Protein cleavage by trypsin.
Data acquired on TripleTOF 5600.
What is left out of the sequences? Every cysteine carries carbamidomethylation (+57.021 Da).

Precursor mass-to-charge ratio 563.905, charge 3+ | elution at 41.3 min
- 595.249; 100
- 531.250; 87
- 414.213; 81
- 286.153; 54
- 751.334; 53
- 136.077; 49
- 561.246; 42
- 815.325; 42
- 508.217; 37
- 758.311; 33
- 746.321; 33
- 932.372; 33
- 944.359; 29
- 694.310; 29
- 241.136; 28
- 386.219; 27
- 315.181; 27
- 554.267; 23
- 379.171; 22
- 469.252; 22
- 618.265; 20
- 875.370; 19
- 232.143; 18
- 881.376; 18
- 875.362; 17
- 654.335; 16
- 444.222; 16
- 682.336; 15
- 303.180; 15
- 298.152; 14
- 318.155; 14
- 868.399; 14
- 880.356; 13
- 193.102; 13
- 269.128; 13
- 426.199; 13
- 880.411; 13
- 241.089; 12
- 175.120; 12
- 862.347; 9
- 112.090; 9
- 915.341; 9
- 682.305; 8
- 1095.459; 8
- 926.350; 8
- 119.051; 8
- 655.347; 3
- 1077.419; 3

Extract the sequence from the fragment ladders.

Neutral mass 1688.693 Da (precursor m/z 563.905, 3+).

y ions in order from the C-terminus, measured from water plus a proton (19.018):
y1 175.120: +156.102 = R
y2 232.143: +57.023 = G
y3 379.171: +147.028 = M(+15.99)
y4 508.217: +129.046 = E
y5 595.249: +87.032 = S
y6 758.311: +163.062 = Y
y7 815.325: +57.014 = G
Subtracting the last y ion from MH+: 874.38 = an unread stretch

b series, read from the N-terminus, beginning at a proton (1.007):
b2 286.153: +285.146 = possibly E + R, or V + W (order not shown)
b3 414.213: +128.060 = Q
b4 561.246: +147.033 = M(+15.99)
b5 618.265: +57.019 = G
b6 746.321: +128.056 = Q
b7 875.370: +129.049 = E
b8 932.372: +57.002 = G

Putting the steps together: [285.146 Da]QM(ox)GQEGYSEM(ox)GR. This is not a full sequence.

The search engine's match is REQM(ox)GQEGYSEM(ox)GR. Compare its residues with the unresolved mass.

285.146 = RE (calculated 285.144)
Calculated mass 1688.688 Da; observed 1688.693 Da.

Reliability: very high, 99%
Fragment assignments:
y1 175.120
y2 232.143
y3 379.171
y4 508.217
y5 595.249
y6 758.311
y7 815.325
b2 286.153
b3 414.213
b4 561.246
b5 618.265
b6 746.321
b7 875.370
b8 932.372
b9 1095.459
y4-CH4SO 444.222
y5-CH4SO 531.250
y6-CH4SO 694.310
y7-CH4SO 751.334
y8-H2O 926.350
b2-NH3 269.128
b5-CH4SO 554.267
a3 386.219
imm. Y 136.077